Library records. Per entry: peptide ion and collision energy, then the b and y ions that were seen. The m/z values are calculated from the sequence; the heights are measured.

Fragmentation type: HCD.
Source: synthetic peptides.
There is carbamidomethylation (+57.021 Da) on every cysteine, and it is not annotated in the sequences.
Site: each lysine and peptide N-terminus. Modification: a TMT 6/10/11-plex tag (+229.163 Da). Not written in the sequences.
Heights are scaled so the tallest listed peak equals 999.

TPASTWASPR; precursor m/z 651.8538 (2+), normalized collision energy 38
175.119|190 = y1
272.172|160 = y2
331.218|849 = b1
359.204|50 = y3
430.241|60 = y4
486.749|30 = y9++
499.308|150 = b3
586.340|90 = b4
616.320|70 = y5
687.387|270 = b5
717.368|60 = y6
804.400|100 = y7
873.467|120 = b6
875.437|80 = y8
944.504|100 = b7
972.490|999 = y9
1031.536|120 = b8

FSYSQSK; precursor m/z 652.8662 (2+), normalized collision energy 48
376.276|519 = y1
377.239|999 = b1
463.308|579 = y2
464.271|939 = b2
591.366|160 = y3
627.334|330 = b3
678.398|300 = y4
714.366|220 = b4
841.462|90 = y5
842.425|120 = b5
928.494|120 = y6

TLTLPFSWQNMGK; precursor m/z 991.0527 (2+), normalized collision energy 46
331.218|999 = b1
376.276|200 = y1
433.297|290 = y2
444.302|819 = b2
545.350|929 = b3
564.338|140 = y3
658.434|230 = b4
678.381|130 = y4
755.486|20 = b5
806.439|50 = y5
902.555|30 = b6
989.587|20 = b7
992.518|20 = y6
1079.551|30 = y7

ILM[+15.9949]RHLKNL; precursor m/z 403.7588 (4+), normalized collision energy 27
132.102|237 = y1
246.145|184 = y2
299.516|131 = b5+++
337.211|53 = b6+++
343.254|158 = b1
380.241|131 = b4++
448.771|815 = b5++
456.297|868 = b7+++
494.311|999 = b8+++
505.327|79 = y6++
578.845|53 = y7++
603.403|289 = y3
716.487|26 = y4
759.475|26 = b4

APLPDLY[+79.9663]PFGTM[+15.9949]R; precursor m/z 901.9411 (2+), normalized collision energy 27
175.119|170 = y1
301.207|999 = b1
480.223|70 = y4
511.344|639 = b3
646.773|180 = y10++
723.424|490 = b5
724.345|60 = y6
751.841|190 = y12++
836.508|80 = b6
1079.538|170 = b7
1080.458|270 = y8
1292.538|310 = y10
1502.675|330 = y12

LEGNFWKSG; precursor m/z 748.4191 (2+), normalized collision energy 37
343.254|999 = b1
472.297|919 = b2
520.329|709 = y3
529.318|240 = b3
643.361|639 = b4
667.387|729 = b7++
706.409|639 = y4
710.903|260 = b8++
790.430|749 = b5
853.477|310 = y5
967.520|160 = y6
976.509|330 = b6
1024.541|460 = y7
1153.584|400 = y8